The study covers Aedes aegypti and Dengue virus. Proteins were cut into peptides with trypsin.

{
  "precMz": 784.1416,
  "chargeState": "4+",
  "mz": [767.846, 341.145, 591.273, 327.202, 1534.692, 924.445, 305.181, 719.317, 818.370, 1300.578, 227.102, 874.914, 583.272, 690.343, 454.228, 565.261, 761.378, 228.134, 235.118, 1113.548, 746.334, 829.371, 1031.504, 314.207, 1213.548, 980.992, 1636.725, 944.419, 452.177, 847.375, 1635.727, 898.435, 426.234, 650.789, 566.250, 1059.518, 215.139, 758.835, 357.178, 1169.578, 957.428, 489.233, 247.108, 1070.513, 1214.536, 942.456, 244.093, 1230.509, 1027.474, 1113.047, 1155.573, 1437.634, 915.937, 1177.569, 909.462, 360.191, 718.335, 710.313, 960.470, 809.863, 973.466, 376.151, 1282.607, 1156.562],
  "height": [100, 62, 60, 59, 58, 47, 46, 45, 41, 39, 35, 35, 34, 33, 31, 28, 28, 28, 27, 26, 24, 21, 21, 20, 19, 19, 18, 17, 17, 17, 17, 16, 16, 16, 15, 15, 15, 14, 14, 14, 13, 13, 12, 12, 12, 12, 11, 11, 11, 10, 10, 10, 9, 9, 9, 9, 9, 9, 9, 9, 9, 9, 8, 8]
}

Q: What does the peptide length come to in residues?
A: 29 residues in total.

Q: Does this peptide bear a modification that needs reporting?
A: No modifications to list.

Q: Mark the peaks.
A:
| m/z | ion |
|---|---|
| 215.139 | internal-TI |
| 227.102 | internal-PE |
| 228.134 | internal-VQ |
| 235.118 | internal-PH |
| 244.093 | internal-EN |
| 305.181 | y3 |
| 314.207 | internal-TIV |
| 327.202 | b3 |
| 341.145 | internal-PEN |
| 357.178 | internal-ENL |
| 454.228 | internal-VQPE |
| 583.272 | internal-PENLE |
| 591.273 | y6 |
| 650.789 | y13^2 |
| 690.343 | y7 |
| 710.313 | y14-18^2 |
| 719.317 | y14^2 |
| 746.334 | internal-PENLEY |
| 758.835 | y15-18^2 |
| 761.378 | y8 |
| 767.846 | y15^2 |
| 809.863 | y16-17^2 |
| 818.370 | y16^2 |
| 874.914 | y17^2 |
| 898.435 | y9 |
| 909.462 | b8 |
| 915.937 | y18-17^2 |
| 924.445 | y18^2 |
| 980.992 | y19^2 |
| 1027.474 | y10 |
| 1031.504 | y20^2 |
| 1113.047 | y21^2 |
| 1155.573 | b10-18 |
| 1156.562 | b10-17 |
| 1177.569 | y22^2 |
| 1213.548 | y12 |
| 1282.607 | y24-17^2 |
| 1300.578 | y13 |
| 1437.634 | y14 |
| 1534.692 | y15 |
| 1635.727 | y16 |
| 1636.725 | y16 iso1 |

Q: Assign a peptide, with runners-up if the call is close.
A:
* VVQPENLEYTIVITPHSGEEHAVGNDTGK 99%